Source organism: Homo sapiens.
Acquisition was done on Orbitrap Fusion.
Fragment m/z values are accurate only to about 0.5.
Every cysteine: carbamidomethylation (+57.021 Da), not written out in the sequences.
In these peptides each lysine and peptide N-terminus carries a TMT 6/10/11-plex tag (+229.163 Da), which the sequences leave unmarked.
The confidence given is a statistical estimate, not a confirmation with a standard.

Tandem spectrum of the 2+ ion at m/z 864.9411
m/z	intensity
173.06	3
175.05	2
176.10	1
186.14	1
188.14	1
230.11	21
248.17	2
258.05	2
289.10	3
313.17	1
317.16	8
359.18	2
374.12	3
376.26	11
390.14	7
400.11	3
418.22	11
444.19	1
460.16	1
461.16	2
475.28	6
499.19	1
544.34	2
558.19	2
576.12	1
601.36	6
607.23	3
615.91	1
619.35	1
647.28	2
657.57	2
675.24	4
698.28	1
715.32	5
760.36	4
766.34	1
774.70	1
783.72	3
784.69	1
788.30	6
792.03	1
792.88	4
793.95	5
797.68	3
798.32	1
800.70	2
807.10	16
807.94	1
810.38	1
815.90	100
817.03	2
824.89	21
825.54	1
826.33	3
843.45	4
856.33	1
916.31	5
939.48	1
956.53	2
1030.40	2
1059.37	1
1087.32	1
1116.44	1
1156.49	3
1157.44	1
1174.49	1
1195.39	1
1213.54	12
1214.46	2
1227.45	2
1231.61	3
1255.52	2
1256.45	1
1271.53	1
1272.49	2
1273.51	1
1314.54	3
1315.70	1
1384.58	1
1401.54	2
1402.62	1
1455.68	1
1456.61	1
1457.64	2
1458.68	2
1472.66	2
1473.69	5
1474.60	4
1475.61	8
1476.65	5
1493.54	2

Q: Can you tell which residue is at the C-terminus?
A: K, lysine.

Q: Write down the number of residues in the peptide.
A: It contains 11 residues.

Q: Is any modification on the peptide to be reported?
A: Reportable modification: yes; phosphorylation on S9.

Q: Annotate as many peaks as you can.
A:
376.26 y1 +K
475.28 y2 +V
317.16 b1 +S
418.22 b2 +T
675.24 b4 +PC
788.30 b5 +I
916.31 b6 +Q
359.18 y1-NH3
544.34 y3-H3PO4
601.36 y4-H3PO4
715.32 y5-H3PO4
843.45 y6-H3PO4
956.53 y7-H3PO4
1213.54 y9-H3PO4
607.23 y9-H3PO4++
1314.54 y10-H3PO4
400.11 b2-H2O
1156.49 b9-H3PO4
1255.52 b10-H3PO4
289.10 a1
390.14 a2
647.28 a4
760.36 a5
815.90 p-H3PO4++
1157.44 b9-H3PO4 isotope
1214.46 y9-H3PO4 isotope
1256.45 b10-H3PO4 isotope
1315.70 y10-H3PO4 isotope

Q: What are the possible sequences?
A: STPCIQNGS(ph)VK (prob. 99%)

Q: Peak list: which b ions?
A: b1, b2, b4, b5 and b6.

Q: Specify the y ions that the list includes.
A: y1 and y2.

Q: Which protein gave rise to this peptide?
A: Myotubularin-related protein 10 (MTMR10, Q9NXD2), residues 561 to 571.

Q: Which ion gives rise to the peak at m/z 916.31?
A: It is b6 at m/z 916.31: the first 6 residues (STPCIQ), charge 1+.